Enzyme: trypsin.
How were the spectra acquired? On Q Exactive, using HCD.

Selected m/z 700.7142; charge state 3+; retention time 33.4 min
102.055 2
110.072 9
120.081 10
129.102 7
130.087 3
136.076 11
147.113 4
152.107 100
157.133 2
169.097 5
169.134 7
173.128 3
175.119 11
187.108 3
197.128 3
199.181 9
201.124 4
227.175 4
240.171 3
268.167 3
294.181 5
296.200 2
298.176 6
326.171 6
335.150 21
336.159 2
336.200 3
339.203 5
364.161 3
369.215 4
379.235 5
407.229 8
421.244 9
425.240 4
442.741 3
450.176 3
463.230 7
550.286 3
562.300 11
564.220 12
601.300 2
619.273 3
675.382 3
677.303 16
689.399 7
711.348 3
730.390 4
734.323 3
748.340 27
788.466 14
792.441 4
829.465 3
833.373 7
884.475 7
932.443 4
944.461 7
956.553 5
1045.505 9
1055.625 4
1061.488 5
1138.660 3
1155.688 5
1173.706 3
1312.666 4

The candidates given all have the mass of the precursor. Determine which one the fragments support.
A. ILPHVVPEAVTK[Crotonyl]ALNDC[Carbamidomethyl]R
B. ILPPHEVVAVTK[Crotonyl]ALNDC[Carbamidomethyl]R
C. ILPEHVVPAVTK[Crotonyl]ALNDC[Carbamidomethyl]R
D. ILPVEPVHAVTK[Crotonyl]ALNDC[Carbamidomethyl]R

Selected: C, ILPEHVVPAVTK[Crotonyl]ALNDC[Carbamidomethyl]R.

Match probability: 0.99
Annotation: 748.340: y6, 335.150: y2, 677.303: y5, 788.466: b7, 564.220: y4, 175.119: y1, 562.300: int(PEHVV), 1045.505: y8, 110.072: imm. H, 199.181: a2, 944.461: y7, 689.399: b6, 463.230: int(PEHV), 956.553: b9, 369.215: int(TK[Crotonyl]A), 1055.625: b10, 1312.666: y11, 227.175: b2, 364.161: int(PEH), 268.167: int(VPA), 450.176: y3, 336.200: b6-H2O(2+), 1138.660: b11-H2O, 102.055: imm. E